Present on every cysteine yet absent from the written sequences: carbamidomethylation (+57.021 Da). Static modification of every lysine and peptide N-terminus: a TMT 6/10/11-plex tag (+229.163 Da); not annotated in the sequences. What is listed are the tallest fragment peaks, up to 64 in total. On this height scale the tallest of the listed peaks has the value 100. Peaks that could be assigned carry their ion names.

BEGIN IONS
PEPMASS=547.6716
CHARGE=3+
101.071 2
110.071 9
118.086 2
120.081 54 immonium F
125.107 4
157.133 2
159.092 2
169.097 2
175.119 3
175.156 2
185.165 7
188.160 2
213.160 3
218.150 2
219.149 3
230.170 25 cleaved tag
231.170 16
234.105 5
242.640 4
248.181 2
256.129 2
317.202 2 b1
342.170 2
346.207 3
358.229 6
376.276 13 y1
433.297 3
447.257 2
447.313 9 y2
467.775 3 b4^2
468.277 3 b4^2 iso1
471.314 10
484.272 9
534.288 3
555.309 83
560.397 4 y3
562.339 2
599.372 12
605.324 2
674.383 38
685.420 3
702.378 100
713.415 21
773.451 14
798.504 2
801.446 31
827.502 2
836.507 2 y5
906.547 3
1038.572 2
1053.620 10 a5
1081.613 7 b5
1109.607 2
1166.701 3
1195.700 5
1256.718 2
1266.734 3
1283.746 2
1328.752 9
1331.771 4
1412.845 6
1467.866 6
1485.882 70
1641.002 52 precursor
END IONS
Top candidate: SMKEFLAK
Match confidence: 90%
Modifications: only the fixed ones
Calculated mass: 1639.9940 Da
Explained intensity: 26%
Cleavages seen: 6 of 7
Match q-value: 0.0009
Protein match: Isoform 2 of cAMP-dependent protein kinase catalytic subunit beta (PRKACB, P22694-2)
Order not shown by the fragments: M2-K3

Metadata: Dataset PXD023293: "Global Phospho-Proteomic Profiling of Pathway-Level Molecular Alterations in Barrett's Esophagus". Sample species: Homo sapiens. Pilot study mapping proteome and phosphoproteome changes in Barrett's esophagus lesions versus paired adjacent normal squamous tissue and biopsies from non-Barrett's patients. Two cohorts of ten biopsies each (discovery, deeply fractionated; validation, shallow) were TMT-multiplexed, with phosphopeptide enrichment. Sample conditions: material: esophageal biopsy; multiplexed: Barrett's esophagus, paired adjacent normal and non-Barrett's control biopsies. Protein cleavage by trypsin. Mass spectrometer: Q Exactive HF-X. Fragments with a clear isotope pattern were recalculated as singly charged ions.